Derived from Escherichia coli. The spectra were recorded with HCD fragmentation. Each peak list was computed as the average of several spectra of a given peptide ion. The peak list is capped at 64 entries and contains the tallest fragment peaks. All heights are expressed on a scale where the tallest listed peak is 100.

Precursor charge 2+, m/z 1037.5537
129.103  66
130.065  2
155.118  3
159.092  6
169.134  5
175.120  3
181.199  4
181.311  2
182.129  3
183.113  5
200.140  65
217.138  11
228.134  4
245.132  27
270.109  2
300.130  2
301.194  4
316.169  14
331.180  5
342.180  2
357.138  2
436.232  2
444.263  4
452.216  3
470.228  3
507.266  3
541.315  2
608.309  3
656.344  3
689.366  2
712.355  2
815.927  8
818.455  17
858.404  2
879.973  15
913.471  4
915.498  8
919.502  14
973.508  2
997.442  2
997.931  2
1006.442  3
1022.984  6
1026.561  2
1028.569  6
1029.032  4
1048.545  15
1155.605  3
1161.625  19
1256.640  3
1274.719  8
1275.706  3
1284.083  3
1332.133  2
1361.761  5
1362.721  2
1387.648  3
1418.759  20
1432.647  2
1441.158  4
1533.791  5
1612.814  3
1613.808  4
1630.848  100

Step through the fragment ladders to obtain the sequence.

Precursor (2+) at m/z 1037.5537: neutral mass 2073.093 Da.

Take water plus a proton (19.018) as the start and read the y series from the C-terminus:
y1 175.120: +156.102 = R
y3 436.232: +261.112 = a mass that would fit F + N
y4 507.266: +71.034 = A
y5 608.309: +101.043 = T
y7 818.455: +210.146 = a mass that would fit L/I + P
y8 919.502: +101.047 = T
y9 1048.545: +129.043 = E
y10 1161.625: +113.080 = L/I
y11 1274.719: +113.094 = L/I
y12 1361.761: +87.042 = S
y14 1533.791: +172.030 = a mass that would fit D + G
y15 1630.848: +97.057 = P
Delta mass, final y ion to intact peptide (MH+): 443.25 = a gap, left open

b series | from N-terminus | start H+ (1.007):
b2 245.132: +244.125 = a mass that would fit F + P, or L/I + M
b3 316.169: +71.037 = A
b4 444.263: +128.094 = K
b5 541.315: +97.052 = P
b6 656.344: +115.029 = D
b? 913.471: +257.127 = a mass that would fit A + W, or E + K
b? 1026.561: +113.090 = L/I
b? 1155.605: +129.044 = E
b? 1256.640: +101.035 = T

Joining the ladders at b 656.344 and y 1361.761: 57.00 = G

From these steps alone: <244.125>AKPDGSLLET<210.146>TA<261.112>R. Each L may be isoleucine.

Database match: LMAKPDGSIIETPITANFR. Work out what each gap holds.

The gap of 244.125 is LM, calculated 244.125.
The gap of 210.146 is PI, calculated 210.137.
The gap of 261.112 is NF, calculated 261.111.
Its calculated mass is 2073.093 Da, and the precursor gives 2073.093.

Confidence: almost certain, 99%
Fragment annotation:
175.120  y1
436.232  y3
507.266  y4
608.309  y5
818.455  y7
919.502  y8
1048.545  y9
1161.625  y10
1274.719  y11
1361.761  y12
1418.759  y13
1533.791  y14
1630.848  y15
815.927  y15(2+)
879.973  y16(2+)
915.498  y17(2+)
245.132  b2
316.169  b3
444.263  b4
541.315  b5
656.344  b6
913.471  b9
1026.561  b10
1155.605  b11
1256.640  b12
1612.814  y15-18
1613.808  y15-17
217.138  a2
1029.032  precursor-17(2+)
200.140  internal AK
270.109  internal PDG
331.180  internal MAK
357.138  internal PDGS
470.228  internal PDGSI
1275.706  y11 M+1